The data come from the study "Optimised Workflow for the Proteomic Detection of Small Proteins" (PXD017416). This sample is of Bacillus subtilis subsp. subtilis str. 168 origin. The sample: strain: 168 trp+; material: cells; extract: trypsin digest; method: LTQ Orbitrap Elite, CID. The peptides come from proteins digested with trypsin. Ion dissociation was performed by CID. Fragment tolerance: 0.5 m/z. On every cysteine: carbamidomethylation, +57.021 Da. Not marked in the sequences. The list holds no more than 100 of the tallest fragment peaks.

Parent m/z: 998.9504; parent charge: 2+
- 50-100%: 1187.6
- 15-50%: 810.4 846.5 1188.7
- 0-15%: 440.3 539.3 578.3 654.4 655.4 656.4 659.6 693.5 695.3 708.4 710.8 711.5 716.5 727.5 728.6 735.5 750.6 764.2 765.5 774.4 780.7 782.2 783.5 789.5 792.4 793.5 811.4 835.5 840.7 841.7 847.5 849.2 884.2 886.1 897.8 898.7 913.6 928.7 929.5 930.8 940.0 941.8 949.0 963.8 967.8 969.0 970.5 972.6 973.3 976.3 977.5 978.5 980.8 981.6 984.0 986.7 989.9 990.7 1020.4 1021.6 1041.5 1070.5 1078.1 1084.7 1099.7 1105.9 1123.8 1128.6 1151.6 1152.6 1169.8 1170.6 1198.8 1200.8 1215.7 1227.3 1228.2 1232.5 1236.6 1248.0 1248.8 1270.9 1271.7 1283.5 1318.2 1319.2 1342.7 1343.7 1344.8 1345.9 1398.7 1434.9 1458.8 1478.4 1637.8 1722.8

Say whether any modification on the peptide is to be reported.
No, there is none to report.

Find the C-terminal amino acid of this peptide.
That is lysine (K).

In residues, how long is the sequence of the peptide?
A total of 17 residues.

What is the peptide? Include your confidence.
YFEVDGVPIMGPDDEWK
Confidence: very strong, 99%

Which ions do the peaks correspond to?
y6+: 789.5
y7+: 846.5
y8+: 977.5
y10+: 1187.6
y12+: 1343.7
y13+: 1458.8
b3+: 440.3
b4+: 539.3
b5+: 654.4
b6+: 711.5
b7+: 810.4
b10+: 1151.6
y10-NH3+: 1170.6
b6-H2O+: 693.5
b7-H2O+: 792.4
b5+ iso1: 655.4
b7-H2O+ iso1: 793.5
b7+ iso1: 811.4
y7+ iso1: 847.5
y8+ iso1: 978.5
y10+ iso1: 1188.7
y12+ iso1: 1344.8

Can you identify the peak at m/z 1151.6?
Peak at m/z 1151.6, assigned b10+: the first 10 residues (YFEVDGVPIM), charge 1+.

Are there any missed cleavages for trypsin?
No site was missed.

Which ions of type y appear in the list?
y6, y7, y8, y10, y12 and y13.